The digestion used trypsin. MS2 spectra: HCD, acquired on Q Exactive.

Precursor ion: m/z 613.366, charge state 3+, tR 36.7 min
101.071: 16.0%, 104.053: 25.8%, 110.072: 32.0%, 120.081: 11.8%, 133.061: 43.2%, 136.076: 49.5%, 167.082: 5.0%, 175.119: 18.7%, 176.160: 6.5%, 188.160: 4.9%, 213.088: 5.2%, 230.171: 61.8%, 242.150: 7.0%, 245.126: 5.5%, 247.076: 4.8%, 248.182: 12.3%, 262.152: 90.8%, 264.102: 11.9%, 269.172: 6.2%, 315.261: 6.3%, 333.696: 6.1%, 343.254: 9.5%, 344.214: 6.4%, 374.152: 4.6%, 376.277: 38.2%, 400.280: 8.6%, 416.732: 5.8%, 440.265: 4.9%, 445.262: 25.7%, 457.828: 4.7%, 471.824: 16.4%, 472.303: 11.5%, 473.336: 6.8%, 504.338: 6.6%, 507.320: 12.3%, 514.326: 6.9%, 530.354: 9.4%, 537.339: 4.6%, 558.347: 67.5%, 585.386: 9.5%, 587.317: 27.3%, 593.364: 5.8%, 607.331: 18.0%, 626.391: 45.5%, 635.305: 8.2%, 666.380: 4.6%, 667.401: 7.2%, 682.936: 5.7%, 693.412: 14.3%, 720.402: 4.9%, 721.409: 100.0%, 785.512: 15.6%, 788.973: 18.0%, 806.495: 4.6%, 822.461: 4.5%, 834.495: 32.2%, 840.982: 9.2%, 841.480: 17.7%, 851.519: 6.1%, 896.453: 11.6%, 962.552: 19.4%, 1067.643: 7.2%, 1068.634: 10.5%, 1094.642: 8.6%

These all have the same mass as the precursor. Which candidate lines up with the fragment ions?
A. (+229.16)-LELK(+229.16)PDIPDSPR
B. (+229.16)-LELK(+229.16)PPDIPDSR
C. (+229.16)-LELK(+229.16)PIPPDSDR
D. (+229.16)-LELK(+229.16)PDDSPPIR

Answer: B

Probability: 0.99
What each peak is:
y1 175.119
intact tag 230.171
y2-NH3 245.126
y2 262.152
a1 315.261
b1 343.254
b4++ 471.824
b2 472.303
b3 585.386
y5 587.317
b7++ 626.391
int(PPDIPD) 635.305
int(K(+229.16)PPD) 667.401
b8++ 682.936
b10++ 788.973
y8 896.453